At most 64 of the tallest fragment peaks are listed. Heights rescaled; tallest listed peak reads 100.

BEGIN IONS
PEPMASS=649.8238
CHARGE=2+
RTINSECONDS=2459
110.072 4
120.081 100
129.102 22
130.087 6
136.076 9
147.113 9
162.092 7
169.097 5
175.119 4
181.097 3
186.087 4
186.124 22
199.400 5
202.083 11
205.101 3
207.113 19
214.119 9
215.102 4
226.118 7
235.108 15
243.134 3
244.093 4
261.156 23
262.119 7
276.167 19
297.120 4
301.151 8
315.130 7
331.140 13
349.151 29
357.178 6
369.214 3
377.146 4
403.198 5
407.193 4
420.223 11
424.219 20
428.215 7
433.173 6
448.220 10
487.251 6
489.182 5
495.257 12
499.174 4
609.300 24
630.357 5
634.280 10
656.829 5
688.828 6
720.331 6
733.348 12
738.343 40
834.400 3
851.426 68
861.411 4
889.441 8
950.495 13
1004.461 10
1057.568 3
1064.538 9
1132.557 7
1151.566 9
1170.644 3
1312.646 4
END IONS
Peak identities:
- y1, 147.113
- y2, 261.156
- y3, 424.219
- y4, 495.257
- y5, 609.300
- y6, 738.343
- y7, 851.426
- y8, 950.495
- y9, 1064.538
- y10, 1151.566
- b2, 235.108
- b3, 349.151
- b4, 448.220
- y1-H2O, 129.102
- y1-NH3, 130.087
- y3-NH3, 407.193
- y6-H2O, 720.331
- y7-NH3, 834.400
- b3-H2O, 331.140
- a2, 207.113
- a4, 420.223
- internal NA, 186.087
- internal NV-CO, 186.124
- internal SN, 202.083
- internal NV, 214.119
- internal IE, 243.134
- internal EN, 244.093
- internal ENA-H2O, 297.120
- internal SNV, 301.151
- internal ENA, 315.130
- internal IEN, 357.178
- internal IENA, 428.215
- F immonium, 120.081
- Y immonium, 136.076
Interpretation: FSNVIENAYNK
Assignment confidence: almost certain, 99%
Chemical formula: C58H87N15O19 | Calculated mass: 1297.6303 Da | Explained intensity: 75% | Bond coverage: 10 of 10 | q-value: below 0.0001 | Neutral mass: 1297.633 Da | Order not fixed by the main ion series: none

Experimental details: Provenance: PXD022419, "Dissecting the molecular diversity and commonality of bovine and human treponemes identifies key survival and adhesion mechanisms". Experimental condition: organism: Treponema phagedenis; material: cell pellet. Cleavage enzyme: trypsin. The mass spectrometer was Q Exactive.